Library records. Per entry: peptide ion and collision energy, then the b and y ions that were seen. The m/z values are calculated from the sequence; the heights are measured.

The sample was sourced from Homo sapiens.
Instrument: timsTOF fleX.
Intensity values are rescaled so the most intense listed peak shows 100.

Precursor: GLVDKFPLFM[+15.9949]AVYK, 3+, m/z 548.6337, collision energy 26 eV
- mass=737.394;height=74.7 = y12 2+
- mass=774.385;height=35.2 = y6
- mass=870.508;height=14.1 = b8
- mass=887.470;height=87.3 = y7
- mass=984.522;height=39.4 = y8
- mass=1017.577;height=100.0 = b9

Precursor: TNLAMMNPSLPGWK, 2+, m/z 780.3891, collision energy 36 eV
- mass=784.435;height=60.4 = y7
- mass=898.478;height=83.7 = y8
- mass=960.428;height=24.4 = b9
- mass=1029.519;height=100.0 = y9
- mass=1073.512;height=44.2 = b10
- mass=1160.559;height=31.4 = y10
- mass=1170.565;height=43.0 = b11
- mass=1231.596;height=60.4 = y11

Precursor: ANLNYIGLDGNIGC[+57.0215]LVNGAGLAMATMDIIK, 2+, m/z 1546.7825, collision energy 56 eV
- mass=791.433;height=66.7 = y7
- mass=859.467;height=62.5 = b8
- mass=922.474;height=22.9 = y8
- mass=974.494;height=100.0 = b9
- mass=993.511;height=68.8 = y9
- mass=1031.516;height=25.0 = b10
- mass=1163.616;height=68.8 = y11

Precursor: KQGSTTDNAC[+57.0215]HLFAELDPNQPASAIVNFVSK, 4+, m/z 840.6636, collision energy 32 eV
- mass=806.477;height=9.1 = y7
- mass=832.380;height=51.2 = b8
- mass=877.514;height=9.9 = y8
- mass=887.415;height=33.1 = b16 2+
- mass=944.928;height=100.0 = b17 2+
- mass=964.546;height=29.8 = y9
- mass=993.455;height=23.1 = b18 2+
- mass=1035.583;height=26.4 = y10
- mass=1050.476;height=38.8 = b19 2+
- mass=1114.505;height=36.4 = b20 2+
- mass=1132.636;height=75.2 = y11

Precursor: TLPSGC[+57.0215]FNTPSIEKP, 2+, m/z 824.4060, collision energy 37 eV
- mass=885.468;height=35.7 = y8
- mass=978.435;height=89.3 = b9
- mass=1032.536;height=100.0 = y9
- mass=1192.567;height=53.6 = y10
- mass=1433.673;height=82.1 = y13

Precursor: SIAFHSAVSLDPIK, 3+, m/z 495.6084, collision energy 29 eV
- mass=842.498;height=100.0 = y8
- mass=900.457;height=44.9 = b9
- mass=929.530;height=83.7 = y9
- mass=1066.589;height=53.1 = y10
- mass=1128.568;height=93.9 = b11

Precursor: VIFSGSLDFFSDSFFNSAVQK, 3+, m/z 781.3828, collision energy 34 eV
- mass=793.420;height=7.6 = y7
- mass=876.417;height=30.8 = y15 2+
- mass=940.489;height=54.1 = y8
- mass=948.444;height=32.6 = y17 2+
- mass=966.493;height=100.0 = b9
- mass=1027.521;height=36.6 = y9
- mass=1065.494;height=32.0 = y19 2+
- mass=1113.562;height=5.8 = b10
- mass=1142.548;height=13.4 = y10
- mass=1200.594;height=5.8 = b11

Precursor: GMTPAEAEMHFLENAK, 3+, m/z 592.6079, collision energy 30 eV
- mass=528.218;height=70.3 = b10 2+
- mass=587.249;height=100.0 = b6
- mass=858.447;height=33.8 = y7
- mass=989.487;height=63.5 = y8
- mass=1118.530;height=31.1 = y9
- mass=1189.567;height=54.1 = y10

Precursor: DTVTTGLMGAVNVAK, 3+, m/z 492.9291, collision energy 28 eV
- mass=688.351;height=57.6 = b7
- mass=789.429;height=18.9 = y8
- mass=902.513;height=9.4 = y9
- mass=947.450;height=10.4 = b10
- mass=959.534;height=61.3 = y10
- mass=1060.582;height=100.0 = y11

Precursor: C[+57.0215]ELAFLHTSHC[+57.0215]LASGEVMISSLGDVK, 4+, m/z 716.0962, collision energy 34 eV
- mass=678.795;height=74.7 = b11 2+
- mass=705.378;height=13.3 = y7
- mass=735.337;height=28.9 = b12 2+
- mass=814.371;height=21.7 = b14 2+
- mass=818.462;height=31.3 = y8
- mass=871.413;height=75.9 = b7
- mass=907.403;height=100.0 = b16 2+
- mass=949.502;height=73.5 = y9
- mass=956.938;height=89.2 = b17 2+
- mass=972.461;height=15.7 = b8
- mass=1022.458;height=85.5 = b18 2+
- mass=1048.571;height=54.2 = y10

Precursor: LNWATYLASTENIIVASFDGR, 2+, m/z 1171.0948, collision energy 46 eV
- mass=586.298;height=84.8 = b5
- mass=749.362;height=100.0 = b6
- mass=862.446;height=46.8 = b7
- mass=864.457;height=12.7 = y8
- mass=933.483;height=69.6 = b8
- mass=977.541;height=29.1 = y9
- mass=1020.515;height=64.6 = b9
- mass=1091.584;height=58.3 = y10
- mass=1121.563;height=32.9 = b10
- mass=1220.627;height=81.0 = y11

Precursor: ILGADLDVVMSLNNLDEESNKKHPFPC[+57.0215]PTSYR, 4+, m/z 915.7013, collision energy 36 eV
- mass=896.509;height=62.3 = b9
- mass=1027.549;height=96.7 = b10
- mass=1046.481;height=100.0 = y17 2+
- mass=1114.581;height=62.3 = b11
- mass=1124.519;height=85.3 = y9

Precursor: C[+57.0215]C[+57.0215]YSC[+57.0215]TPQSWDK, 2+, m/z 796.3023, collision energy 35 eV
- mass=484.132;height=63.9 = b3
- mass=832.242;height=48.6 = b6
- mass=861.410;height=33.3 = y7
- mass=1021.441;height=100.0 = y8
- mass=1057.354;height=62.5 = b8
- mass=1108.473;height=75.0 = y9
- mass=1271.536;height=13.9 = y10